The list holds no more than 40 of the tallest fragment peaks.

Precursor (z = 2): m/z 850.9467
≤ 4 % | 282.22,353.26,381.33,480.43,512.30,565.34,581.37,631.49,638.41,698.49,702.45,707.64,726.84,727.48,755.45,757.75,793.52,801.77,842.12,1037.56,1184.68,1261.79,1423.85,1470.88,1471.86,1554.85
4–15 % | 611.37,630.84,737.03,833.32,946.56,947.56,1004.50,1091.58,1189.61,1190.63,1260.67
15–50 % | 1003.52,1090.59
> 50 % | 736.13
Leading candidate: VMPLAVSGPFHSSLMK, firm, 99%
PTMs: none | Calculated monoisotopic mass: 1699.8790 Da | Precursor mass error: -0.1 ppm | Intensity explained: 83% | Bonds covered: 10 of 15 | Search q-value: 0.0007 | Neutral mass: 1699.879 Da | Order not shown by the fragments: V1-M2, P3-L4, P9-F10, S12-L14
Interpreted peaks: y(5) = 565.34; y(6) = 702.45; y(8) = 946.56; y(9) = 1003.52; y(10) = 1090.59; y(11) = 1189.61; y(12) = 1260.67; y(12) 2+ = 630.84; y(14) = 1470.88; y(14) 2+ = 736.13; b(5) = 512.30; b(6) = 611.37; b(7) = 698.49; b(8) = 755.45; b(14) = 1423.85; b(15) = 1554.85; p-H2O 2+ = 842.12; y(8) isotope = 947.56; y(9) isotope = 1004.50; y(10) isotope = 1091.58; y(11) isotope = 1190.63; y(12) isotope = 1261.79; y(14) isotope = 1471.86

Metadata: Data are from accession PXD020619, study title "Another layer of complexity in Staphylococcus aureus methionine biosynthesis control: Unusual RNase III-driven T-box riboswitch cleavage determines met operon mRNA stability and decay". Organism(s): Staphylococcus aureus subsp. aureus str. Newman. Sample conditions: strain: Newman; material: cells; medium: chemically defined medium without methionine; treatment: methionine addition after methionine deprivation; dose: 10 mM methionine. Enzyme: trypsin. Expect fragment mass errors of up to 0.5 m/z.